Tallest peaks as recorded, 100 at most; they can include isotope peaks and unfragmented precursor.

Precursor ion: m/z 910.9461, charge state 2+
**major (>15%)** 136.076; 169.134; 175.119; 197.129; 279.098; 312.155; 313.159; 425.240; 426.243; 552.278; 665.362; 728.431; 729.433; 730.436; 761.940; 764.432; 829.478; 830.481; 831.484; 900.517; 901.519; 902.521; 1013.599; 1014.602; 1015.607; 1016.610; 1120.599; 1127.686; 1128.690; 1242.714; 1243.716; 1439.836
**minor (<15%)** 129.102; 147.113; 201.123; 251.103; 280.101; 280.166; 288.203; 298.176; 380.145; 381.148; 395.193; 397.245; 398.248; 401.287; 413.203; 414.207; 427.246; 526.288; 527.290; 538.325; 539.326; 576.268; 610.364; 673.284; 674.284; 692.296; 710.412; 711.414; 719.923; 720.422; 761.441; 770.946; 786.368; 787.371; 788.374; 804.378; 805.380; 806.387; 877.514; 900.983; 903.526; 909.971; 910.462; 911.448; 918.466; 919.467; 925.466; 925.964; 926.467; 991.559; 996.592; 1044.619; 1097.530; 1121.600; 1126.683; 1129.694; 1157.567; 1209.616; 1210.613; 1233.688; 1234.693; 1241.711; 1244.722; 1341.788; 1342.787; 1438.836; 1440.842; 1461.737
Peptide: SGTNC(+125.05)LENLVISNGFK
Confidence: probable, 90%
Molecular formula: C78H125N21O27S | Precursor mass error: +0.1 ppm | Backbone bonds with an ion: 9 of 15 | From protein: LD29171p (Sec71, Q9VJW1) | Organism: Drosophila melanogaster | Order taken from the database: S1-N4, S12-F15
Explained peaks: 129.10: y1-18; 147.11: y1; 552.28: y5; 665.36: y6; 764.43: y7; 877.51: y8; 991.56: y9; 1120.60: y10; 1121.60: y10 13C; 1233.69: y11; 1234.69: y11 13C; 1461.74: y12

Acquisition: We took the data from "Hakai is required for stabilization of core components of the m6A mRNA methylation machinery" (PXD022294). Organism(s): Drosophila melanogaster. Experimental condition: strain: S2R+; material: cells; genotype: control knockdown (lacZ dsRNA). The digest was prepared with trypsin. Fragment spectra were generated by HCD and measured on Q Exactive Plus.